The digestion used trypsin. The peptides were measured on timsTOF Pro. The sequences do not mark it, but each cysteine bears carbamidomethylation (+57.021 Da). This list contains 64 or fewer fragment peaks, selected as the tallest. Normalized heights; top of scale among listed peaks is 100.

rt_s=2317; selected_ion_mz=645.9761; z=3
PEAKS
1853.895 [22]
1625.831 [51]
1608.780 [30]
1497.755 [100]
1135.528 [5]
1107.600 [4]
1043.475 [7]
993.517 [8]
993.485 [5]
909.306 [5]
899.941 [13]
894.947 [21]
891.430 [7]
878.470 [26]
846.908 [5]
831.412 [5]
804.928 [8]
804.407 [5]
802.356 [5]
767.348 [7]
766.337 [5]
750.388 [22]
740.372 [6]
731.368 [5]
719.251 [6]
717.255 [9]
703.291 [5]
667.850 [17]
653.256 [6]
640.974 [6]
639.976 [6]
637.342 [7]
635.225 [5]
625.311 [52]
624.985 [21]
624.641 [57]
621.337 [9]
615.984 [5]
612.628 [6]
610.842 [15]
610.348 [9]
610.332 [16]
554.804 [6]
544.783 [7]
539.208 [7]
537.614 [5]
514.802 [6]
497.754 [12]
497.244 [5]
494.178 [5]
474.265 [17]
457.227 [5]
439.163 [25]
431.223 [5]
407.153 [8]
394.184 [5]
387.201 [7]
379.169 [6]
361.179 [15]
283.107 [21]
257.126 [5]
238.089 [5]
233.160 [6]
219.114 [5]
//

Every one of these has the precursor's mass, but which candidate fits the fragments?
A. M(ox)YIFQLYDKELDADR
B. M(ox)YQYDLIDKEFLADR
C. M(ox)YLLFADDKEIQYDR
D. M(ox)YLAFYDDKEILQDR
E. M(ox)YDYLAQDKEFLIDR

B. b and y ions matched: 3 for A, 14 for B, 2 for C, 2 for D and 3 for E.

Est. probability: 0.99
Labelled peaks:
283.107  a2
361.179  y3
407.153  internal QYD
431.223  y7-NH3²⁺
439.163  b3
457.227  internal DLID
474.265  y4
497.244  y8²⁺
544.783  y9-H2O²⁺
610.332  y10²⁺
621.337  y5
624.641  prec-CH4SO³⁺
639.976  prec-H2O³⁺
653.256  b5-CH4SO
667.850  y11²⁺
717.255  b5
740.372  y12-H2O²⁺
750.388  y6
766.337  b6-CH4SO
804.407  y13-H2O²⁺
878.470  y7
894.947  y14²⁺
993.485  y8
1497.755  y12
1608.780  y13-NH3
1625.831  y13